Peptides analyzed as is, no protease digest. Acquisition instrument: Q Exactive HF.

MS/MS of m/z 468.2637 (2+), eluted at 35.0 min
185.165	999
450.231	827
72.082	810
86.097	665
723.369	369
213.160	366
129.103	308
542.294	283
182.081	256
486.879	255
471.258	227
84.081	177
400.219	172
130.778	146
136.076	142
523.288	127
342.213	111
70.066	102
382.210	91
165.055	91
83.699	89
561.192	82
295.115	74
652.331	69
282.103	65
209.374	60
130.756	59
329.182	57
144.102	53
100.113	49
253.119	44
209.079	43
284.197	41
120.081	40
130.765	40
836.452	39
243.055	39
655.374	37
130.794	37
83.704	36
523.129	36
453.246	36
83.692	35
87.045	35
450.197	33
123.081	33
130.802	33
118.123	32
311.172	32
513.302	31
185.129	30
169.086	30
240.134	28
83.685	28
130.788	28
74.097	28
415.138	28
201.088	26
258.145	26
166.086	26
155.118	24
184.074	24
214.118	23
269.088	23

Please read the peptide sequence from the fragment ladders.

At charge 2+, a precursor m/z of 468.2637 gives a neutral mass of 934.513 Da.

In the y series, reading runs from the C-terminus and begins at water plus a proton (19.018):
y1 182.081: +163.063 = Y
y2 253.119: +71.038 = A
y? 523.288: +270.169 = an unassigned stretch
y? 652.331: +129.043 = E
y? 723.369: +71.038 = A
y? 836.452: +113.083 = L/I
Step from the final y ion to the whole peptide (MH+): 99.07 = V

b series, read from the N-terminus, beginning at a proton (1.007):
b2 213.160: +212.153 = a gap (could be L/I + V, in either order)
b3 284.197: +71.037 = A

Putting the steps together: VLAE<gap 270.169>AY. This is not a full sequence. L stands for leucine or isoleucine, which have the same mass.

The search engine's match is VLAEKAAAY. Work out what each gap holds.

270.169 = KAA (calculated 270.169)
The whole peptide comes to 934.512 Da, against 934.513 measured.

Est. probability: 99%
Explained peaks: Imm-V (72.082), Imm-K-NH3 (84.081), Imm-L/I (86.097), Imm-Y (136.076), y1 (182.081), internal LA (185.129), a2 (185.165), internal AE (201.088), b2 (213.160), internal AAA (214.118), internal EK-H2O (240.134), y2 (253.119), internal EK (258.145), b3 (284.197), internal AEK-H2O (311.172), internal AEK (329.182), internal KAAA (342.213), internal AEKA (400.219), y5 (523.288), y6 (652.331), y7 (723.369), y8 (836.452)